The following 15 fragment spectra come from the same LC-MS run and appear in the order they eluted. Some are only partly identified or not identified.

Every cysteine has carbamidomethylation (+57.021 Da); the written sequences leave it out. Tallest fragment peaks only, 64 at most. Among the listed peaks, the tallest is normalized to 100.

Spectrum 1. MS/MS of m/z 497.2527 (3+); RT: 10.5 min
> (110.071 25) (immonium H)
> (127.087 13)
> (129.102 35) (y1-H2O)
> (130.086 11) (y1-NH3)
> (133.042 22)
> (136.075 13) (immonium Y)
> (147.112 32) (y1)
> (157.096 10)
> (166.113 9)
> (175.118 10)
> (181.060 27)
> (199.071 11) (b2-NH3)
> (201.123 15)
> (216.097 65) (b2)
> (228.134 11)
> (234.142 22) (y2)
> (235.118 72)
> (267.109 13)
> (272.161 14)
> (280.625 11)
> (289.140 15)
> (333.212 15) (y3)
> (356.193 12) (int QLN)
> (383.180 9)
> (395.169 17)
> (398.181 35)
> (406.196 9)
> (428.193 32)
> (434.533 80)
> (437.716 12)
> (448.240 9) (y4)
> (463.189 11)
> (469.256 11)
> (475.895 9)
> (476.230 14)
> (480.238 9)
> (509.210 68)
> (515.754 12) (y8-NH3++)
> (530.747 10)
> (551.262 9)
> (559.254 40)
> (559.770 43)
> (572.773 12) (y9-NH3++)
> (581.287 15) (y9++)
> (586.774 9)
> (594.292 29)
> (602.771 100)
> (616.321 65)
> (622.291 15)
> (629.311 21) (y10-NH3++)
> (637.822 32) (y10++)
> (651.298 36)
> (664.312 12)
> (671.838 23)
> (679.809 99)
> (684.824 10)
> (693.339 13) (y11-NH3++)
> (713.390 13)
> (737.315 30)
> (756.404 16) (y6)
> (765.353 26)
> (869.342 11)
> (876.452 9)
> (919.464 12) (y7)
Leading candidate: SQLNQYHK(+43.01)DVSK
Assignment confidence: strong, 85%
Lower-ranked matches: none of these, very weak, 15%
Elemental formula: C63H100N20O22; From protein: Protein POF1B (POF1B, Q8WVV4)

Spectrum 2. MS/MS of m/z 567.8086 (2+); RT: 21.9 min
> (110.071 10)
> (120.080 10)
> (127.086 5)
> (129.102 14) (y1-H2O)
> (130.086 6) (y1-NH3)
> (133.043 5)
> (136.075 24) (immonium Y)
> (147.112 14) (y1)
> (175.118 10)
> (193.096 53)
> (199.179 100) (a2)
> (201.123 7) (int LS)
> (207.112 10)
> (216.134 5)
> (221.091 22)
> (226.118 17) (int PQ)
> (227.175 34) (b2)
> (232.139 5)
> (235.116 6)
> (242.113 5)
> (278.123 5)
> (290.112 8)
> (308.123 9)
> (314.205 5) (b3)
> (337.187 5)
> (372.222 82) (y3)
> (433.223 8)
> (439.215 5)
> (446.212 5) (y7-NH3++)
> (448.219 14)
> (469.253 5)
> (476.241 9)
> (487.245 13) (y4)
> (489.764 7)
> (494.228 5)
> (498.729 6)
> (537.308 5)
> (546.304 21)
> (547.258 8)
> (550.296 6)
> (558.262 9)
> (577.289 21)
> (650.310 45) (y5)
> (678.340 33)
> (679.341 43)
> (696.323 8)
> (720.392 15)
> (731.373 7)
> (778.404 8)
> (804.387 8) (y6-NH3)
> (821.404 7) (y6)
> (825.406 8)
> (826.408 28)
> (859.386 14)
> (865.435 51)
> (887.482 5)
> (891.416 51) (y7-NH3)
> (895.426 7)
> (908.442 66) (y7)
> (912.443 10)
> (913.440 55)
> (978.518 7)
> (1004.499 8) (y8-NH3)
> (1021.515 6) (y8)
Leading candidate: LLSK(+43.01)YDPQK
Assignment confidence: strong, 90%
Elemental formula: C51H83N13O16; From protein: Calponin-2 (CNN2, Q99439)

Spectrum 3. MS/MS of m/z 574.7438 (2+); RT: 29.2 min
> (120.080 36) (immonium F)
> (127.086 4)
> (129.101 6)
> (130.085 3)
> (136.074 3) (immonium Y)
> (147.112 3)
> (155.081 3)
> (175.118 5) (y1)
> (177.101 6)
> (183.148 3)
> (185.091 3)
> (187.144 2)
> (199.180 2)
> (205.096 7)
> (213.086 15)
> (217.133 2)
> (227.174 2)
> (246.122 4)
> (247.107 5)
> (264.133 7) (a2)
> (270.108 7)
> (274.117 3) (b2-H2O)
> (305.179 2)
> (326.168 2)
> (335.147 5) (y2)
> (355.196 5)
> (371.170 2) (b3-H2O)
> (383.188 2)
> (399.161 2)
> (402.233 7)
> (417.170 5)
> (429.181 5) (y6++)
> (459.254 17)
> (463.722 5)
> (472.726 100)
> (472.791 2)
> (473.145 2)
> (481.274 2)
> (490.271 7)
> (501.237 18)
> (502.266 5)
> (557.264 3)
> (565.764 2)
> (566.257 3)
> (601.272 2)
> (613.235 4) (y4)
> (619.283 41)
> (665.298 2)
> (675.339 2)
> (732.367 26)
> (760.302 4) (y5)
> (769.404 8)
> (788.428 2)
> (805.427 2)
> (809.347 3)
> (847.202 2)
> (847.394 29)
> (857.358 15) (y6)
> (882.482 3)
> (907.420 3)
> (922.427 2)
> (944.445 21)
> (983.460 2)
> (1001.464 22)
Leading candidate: QYPFYDCR
Assignment confidence: strong, 85%
Lower-ranked matches: none of these, very weak, 15%
Elemental formula: C52H69N13O15S; From protein: Plexin-B2 (PLXNB2, O15031); Specificity: one end was not made by the enzyme

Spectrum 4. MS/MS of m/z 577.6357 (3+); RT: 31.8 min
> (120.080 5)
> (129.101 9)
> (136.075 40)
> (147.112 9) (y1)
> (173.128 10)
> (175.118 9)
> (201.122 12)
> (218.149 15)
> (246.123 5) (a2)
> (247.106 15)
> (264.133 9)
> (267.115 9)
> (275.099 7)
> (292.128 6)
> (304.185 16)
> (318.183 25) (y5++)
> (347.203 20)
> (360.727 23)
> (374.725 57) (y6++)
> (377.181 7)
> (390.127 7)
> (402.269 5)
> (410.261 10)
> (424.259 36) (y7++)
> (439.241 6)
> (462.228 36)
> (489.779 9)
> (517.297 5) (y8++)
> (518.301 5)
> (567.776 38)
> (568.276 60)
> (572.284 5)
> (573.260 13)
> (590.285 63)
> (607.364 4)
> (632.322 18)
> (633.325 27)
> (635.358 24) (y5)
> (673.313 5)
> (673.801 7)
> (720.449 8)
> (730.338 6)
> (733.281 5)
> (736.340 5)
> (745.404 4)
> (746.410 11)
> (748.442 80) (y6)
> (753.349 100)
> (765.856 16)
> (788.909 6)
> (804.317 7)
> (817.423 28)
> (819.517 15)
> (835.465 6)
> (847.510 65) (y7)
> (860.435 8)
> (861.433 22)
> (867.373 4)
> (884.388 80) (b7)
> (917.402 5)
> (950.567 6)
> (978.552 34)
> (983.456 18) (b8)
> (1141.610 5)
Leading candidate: WSPTPEWVLSWKSK
Assignment confidence: very weak, 25%
Lower-ranked matches: none of these, moderate, 75%

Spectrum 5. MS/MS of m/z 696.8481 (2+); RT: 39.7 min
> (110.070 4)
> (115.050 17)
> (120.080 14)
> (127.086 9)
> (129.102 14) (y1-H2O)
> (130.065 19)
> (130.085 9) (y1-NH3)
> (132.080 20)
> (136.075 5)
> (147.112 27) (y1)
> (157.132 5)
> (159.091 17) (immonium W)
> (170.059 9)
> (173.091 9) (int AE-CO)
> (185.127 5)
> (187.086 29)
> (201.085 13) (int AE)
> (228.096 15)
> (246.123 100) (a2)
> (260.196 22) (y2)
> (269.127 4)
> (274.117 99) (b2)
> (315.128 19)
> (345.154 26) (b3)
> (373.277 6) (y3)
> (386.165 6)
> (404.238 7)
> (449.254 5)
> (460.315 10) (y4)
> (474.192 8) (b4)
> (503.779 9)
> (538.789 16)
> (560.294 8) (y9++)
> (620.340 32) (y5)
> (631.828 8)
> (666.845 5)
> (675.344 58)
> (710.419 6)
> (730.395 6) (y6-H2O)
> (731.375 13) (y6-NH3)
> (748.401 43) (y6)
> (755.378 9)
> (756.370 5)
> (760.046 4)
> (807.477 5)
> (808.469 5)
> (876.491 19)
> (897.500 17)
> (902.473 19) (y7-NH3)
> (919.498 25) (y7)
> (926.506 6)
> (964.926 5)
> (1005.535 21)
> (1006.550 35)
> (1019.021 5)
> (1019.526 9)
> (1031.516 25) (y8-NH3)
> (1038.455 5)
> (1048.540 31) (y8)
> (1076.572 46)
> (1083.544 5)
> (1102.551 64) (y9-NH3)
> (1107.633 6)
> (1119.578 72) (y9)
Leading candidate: SWAEK(+43.01)QCSILK
Assignment confidence: strong, 90%
Elemental formula: C60H97N17O19S; From protein: Mucin-2 (MUC2, Q02817)

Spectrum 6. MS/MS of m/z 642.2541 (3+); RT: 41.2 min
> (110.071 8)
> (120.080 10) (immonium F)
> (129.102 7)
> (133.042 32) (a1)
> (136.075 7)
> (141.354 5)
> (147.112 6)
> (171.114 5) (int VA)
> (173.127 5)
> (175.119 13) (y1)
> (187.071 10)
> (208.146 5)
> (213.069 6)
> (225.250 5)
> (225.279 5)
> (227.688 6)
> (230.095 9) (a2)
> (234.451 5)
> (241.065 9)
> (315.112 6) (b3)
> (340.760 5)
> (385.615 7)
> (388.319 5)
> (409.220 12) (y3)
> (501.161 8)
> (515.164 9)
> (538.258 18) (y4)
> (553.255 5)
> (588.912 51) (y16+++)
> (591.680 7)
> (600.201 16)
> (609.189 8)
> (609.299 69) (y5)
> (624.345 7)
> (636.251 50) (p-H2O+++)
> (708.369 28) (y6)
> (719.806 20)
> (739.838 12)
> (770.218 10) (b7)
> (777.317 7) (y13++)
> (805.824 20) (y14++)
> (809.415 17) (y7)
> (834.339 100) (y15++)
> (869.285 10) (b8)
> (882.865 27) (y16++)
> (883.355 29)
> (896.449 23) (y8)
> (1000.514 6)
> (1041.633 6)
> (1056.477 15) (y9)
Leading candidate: CPGGDTCVCSTVAEFSR + a sodium ion in place of a proton (+21.982 Da) (site open)
Assignment confidence: strong, 90%
From protein: Mucin-2 (MUC2, Q02817)

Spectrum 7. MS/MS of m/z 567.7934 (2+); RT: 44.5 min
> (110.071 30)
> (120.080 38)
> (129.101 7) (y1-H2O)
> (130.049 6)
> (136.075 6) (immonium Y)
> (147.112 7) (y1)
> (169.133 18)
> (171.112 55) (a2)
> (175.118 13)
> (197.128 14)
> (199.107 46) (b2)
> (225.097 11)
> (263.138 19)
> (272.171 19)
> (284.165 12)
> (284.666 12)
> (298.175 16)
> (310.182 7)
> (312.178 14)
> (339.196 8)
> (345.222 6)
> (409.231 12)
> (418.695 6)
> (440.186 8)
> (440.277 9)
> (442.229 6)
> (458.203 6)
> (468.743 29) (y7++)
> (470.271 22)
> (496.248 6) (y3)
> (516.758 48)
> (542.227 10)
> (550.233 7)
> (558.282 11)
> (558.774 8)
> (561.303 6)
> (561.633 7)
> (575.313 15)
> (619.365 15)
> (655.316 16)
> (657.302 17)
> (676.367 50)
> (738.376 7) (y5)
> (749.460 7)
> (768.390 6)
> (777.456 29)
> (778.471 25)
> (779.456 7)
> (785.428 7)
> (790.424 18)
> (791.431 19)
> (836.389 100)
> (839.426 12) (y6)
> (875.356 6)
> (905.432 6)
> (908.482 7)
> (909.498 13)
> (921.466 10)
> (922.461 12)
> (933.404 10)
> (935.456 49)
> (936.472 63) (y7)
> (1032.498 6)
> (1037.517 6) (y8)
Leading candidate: PTPTIEWYK
Assignment confidence: very strong, 99%
Elemental formula: C55H79N11O15

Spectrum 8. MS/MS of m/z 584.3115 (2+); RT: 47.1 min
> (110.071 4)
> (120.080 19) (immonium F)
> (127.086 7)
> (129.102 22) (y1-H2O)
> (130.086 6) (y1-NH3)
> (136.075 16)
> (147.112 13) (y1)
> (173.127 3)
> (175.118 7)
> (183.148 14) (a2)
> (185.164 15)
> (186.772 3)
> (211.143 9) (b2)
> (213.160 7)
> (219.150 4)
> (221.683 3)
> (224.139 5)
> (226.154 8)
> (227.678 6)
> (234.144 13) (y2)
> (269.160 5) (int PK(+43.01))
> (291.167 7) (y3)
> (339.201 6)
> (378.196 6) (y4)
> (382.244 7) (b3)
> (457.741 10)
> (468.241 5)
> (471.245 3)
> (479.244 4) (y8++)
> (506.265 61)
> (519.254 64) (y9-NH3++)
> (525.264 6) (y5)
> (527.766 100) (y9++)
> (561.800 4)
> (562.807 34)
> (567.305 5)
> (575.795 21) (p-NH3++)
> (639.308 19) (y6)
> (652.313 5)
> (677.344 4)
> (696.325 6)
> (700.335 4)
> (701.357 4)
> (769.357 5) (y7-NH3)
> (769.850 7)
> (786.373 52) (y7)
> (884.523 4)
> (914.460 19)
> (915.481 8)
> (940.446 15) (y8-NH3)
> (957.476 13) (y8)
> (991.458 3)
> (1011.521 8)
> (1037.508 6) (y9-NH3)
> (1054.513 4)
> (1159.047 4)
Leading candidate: LPK(+43.01)FNFSGSK
Assignment confidence: strong, 90%
Elemental formula: C54H82N14O15; From protein: Neuroblast differentiation-associated protein AHNAK (AHNAK, Q09666)

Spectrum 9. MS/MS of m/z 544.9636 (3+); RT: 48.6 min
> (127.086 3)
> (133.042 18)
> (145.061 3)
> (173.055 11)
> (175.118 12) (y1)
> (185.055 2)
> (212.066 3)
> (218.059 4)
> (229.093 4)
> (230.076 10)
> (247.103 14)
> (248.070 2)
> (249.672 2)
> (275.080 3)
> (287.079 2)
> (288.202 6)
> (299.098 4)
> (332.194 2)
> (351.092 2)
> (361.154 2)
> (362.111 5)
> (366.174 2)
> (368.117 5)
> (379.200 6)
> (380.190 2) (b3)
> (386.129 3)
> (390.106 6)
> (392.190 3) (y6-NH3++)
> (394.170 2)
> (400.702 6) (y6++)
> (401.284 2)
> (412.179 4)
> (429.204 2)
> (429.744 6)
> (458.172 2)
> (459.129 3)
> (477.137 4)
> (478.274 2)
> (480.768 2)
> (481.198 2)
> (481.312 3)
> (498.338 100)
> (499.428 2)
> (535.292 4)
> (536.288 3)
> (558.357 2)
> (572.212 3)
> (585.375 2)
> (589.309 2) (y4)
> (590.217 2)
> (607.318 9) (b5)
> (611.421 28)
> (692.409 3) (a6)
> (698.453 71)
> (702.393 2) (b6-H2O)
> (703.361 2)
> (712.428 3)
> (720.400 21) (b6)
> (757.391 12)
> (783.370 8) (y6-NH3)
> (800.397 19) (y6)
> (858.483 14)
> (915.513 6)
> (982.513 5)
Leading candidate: ELHINLIPNK(+43.01)QDR
Assignment confidence: strong, 85%
Lower-ranked matches: none of these, very weak, 15%
Elemental formula: C70H117N23O22; From protein: Heat shock protein HSP 90-alpha (HSP90AA1, P07900)

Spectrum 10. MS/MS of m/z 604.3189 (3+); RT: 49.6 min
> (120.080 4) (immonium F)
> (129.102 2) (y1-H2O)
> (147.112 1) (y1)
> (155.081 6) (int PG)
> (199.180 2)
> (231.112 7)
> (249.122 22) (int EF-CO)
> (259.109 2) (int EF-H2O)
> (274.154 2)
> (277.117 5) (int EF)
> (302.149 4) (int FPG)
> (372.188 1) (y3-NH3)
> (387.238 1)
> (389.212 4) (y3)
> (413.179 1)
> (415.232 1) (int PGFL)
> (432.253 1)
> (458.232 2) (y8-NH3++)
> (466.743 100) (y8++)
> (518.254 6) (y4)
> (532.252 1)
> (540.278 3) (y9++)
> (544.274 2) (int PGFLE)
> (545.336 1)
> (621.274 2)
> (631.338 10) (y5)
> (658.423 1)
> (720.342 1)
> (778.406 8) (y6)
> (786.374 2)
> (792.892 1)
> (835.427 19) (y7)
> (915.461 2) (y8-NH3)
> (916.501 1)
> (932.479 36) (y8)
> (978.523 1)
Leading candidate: VLMEKEFPGFLENQK with an M+2 precursor
Assignment confidence: strong, 90%
Elemental formula: C83H129N19O24S; From protein: Protein S100-A10 (S100A10, P60903)

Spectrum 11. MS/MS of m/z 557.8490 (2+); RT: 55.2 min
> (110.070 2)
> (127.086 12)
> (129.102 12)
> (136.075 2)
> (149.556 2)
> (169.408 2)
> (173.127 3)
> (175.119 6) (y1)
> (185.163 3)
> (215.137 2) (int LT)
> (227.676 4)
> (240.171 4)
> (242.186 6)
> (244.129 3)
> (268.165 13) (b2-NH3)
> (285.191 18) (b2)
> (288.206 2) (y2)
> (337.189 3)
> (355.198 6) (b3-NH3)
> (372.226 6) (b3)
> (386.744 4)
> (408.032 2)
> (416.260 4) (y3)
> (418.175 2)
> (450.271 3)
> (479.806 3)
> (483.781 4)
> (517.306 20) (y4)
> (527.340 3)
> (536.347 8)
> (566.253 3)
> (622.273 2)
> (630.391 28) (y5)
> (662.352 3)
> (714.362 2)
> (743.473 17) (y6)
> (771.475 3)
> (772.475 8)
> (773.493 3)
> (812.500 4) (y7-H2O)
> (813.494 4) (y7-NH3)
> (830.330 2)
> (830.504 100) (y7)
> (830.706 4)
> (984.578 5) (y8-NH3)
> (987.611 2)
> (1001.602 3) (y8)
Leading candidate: LK(+43.01)SLLTQLR
Assignment confidence: strong, 90%
Elemental formula: C49H91N15O14; From protein: 2-aminoethanethiol dioxygenase (ADO, Q96SZ5)

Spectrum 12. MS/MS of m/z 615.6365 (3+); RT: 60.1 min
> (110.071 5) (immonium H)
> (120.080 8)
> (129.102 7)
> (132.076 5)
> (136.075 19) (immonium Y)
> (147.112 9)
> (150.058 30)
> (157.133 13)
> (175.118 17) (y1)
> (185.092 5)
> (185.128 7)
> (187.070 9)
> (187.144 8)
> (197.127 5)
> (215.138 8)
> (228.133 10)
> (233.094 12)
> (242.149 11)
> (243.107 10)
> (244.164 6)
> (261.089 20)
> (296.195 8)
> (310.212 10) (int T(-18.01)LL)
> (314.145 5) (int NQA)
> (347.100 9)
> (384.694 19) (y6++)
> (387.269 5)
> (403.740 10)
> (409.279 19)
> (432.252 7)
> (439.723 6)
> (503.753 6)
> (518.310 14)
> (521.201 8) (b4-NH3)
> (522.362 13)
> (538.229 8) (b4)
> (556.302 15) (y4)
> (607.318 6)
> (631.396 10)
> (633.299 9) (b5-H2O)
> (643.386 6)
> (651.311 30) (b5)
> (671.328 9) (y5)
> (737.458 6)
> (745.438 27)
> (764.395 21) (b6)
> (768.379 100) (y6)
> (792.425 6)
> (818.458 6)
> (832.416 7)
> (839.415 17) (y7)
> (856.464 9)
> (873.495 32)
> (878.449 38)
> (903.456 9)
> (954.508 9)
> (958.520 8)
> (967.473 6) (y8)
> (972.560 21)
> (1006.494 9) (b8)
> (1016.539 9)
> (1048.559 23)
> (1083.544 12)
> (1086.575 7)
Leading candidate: QYYT(-18.01)LLNQAPDMLHR
Assignment confidence: strong, 85%
Lower-ranked matches: none of these, very weak, 15%
Elemental formula: C83H125N23O23S; From protein: Ras GTPase-activating protein-binding protein 1 (G3BP1, Q13283)

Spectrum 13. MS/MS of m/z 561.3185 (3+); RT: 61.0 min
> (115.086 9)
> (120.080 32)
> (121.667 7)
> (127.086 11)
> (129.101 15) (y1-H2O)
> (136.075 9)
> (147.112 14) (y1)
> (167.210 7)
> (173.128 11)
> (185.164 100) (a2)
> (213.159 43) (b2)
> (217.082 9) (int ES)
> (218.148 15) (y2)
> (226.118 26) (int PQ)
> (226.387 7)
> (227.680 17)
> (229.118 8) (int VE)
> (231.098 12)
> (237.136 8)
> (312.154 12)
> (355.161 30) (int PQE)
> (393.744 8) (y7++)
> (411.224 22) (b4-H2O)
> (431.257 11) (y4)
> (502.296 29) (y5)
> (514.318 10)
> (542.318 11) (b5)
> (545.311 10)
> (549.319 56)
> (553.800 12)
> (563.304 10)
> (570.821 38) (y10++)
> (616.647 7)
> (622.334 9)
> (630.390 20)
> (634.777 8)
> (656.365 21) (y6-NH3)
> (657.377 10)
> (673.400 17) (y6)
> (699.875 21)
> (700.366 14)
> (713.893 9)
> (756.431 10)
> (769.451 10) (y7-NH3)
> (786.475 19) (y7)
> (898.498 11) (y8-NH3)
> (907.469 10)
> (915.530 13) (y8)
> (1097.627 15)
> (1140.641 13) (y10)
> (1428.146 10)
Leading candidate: LVESLPQEIK(+43.01)ANVAK
Assignment confidence: strong, 85%
Lower-ranked matches: none of these, very weak, 15%
Elemental formula: C74H128N20O24; From protein: Large ribosomal subunit protein bL12m (MRPL12, P52815)

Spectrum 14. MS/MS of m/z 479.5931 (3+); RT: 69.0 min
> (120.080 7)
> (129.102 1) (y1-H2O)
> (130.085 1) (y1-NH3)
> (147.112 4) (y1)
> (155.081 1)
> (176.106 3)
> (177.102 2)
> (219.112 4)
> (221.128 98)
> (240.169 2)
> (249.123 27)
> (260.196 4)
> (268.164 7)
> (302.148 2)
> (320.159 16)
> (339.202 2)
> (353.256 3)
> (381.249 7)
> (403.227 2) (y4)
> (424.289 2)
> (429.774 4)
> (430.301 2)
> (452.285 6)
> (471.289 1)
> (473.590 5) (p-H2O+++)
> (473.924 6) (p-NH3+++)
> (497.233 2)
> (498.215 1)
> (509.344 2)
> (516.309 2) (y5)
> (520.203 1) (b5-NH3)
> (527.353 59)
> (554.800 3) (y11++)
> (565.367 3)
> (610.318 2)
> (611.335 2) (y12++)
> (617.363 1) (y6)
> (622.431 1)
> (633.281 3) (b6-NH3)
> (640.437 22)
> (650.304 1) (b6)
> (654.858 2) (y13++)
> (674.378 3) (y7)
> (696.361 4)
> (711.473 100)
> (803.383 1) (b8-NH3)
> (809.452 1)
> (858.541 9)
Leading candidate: QSLGELIGTLNAAK and a sodium ion in place of a proton (+21.982 Da), position not fixed by the fragments
Assignment confidence: weak, 40%
Lower-ranked matches: none of these, weak, 60%

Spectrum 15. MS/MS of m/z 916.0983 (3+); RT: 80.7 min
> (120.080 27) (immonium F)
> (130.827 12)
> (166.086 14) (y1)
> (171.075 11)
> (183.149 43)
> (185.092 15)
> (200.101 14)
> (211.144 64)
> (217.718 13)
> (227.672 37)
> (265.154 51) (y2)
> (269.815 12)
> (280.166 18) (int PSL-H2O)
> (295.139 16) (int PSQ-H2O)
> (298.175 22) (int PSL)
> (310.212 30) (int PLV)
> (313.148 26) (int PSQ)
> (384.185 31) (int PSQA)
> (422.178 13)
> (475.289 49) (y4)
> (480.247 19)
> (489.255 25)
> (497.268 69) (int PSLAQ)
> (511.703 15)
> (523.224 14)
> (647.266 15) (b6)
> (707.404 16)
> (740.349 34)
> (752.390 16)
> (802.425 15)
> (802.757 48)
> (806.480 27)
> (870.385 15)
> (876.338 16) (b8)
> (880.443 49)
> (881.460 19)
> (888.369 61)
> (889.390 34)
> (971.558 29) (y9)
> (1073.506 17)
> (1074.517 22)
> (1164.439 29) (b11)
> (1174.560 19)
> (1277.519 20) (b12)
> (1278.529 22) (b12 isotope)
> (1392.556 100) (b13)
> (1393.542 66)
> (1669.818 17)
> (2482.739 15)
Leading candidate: TPSTMENDSSNLDPSQAPSLAQPLVF
Assignment confidence: strong, 90%
Elemental formula: C117H184N30O44S; From protein: Ubiquitin-associated protein 2-like (UBAP2L, Q14157); Specificity: one end was not made by the enzyme

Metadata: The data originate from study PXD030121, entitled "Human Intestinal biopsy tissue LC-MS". Organism: Homo sapiens. Proteomic analysis of colon biopsy tissue from ulcerative colitis patients, comparing responders and non-responders to infliximab, and severe versus mild disease without infliximab history. The aim is to identify candidate drug targets and predictors of non-response to infliximab. Conditions of this sample: material: colon biopsy tissue; clinical group: severe ulcerative colitis; treatment: none (no infliximab history). Digestion was done with trypsin. Mass spectrometer: Orbitrap Exploris 480. Fragmentation method: HCD.